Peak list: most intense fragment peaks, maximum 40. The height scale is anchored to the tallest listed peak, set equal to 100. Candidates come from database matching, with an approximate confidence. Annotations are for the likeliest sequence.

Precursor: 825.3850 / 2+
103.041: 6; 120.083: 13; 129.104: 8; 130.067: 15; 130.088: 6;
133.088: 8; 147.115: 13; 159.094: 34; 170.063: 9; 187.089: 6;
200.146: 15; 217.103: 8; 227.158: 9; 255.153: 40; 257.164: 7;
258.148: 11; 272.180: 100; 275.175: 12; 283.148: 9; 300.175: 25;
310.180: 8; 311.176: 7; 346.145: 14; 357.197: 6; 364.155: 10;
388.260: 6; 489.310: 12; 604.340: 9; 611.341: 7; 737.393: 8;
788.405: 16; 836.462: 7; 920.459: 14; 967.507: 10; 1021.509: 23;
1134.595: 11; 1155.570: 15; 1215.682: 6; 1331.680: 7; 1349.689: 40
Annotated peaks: y10 = 1155.57; b3-H2O = 346.15; y1 = 147.12; imm(F) = 120.08; b3 = 364.16; y8 = 967.51; y1-H2O = 129.10; b2-H2O = 217.10; y6 = 737.39; y2 = 310.18; y7 = 836.46; y1-NH3 = 130.09
Leading candidate: FSEMGMMVNEAIYK
Conf.: almost certain, 99%
Monoisotopic mass: 1648.7299 Da
Explained intensity: 21%
Bond coverage: 7 of 13
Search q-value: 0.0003
Observed mass: 1648.755 Da
Order not fixed by the main ion series: F1-E3, G5-M6, N9-I12

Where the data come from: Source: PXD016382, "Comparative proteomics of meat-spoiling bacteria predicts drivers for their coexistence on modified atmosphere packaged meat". Recorded for this sample: material: bacterial cells; medium: meat simulation medium; time: exponential growth phase. Digestion was done with trypsin. Acquisition details: instrument Q Exactive HF-X, fragmentation HCD.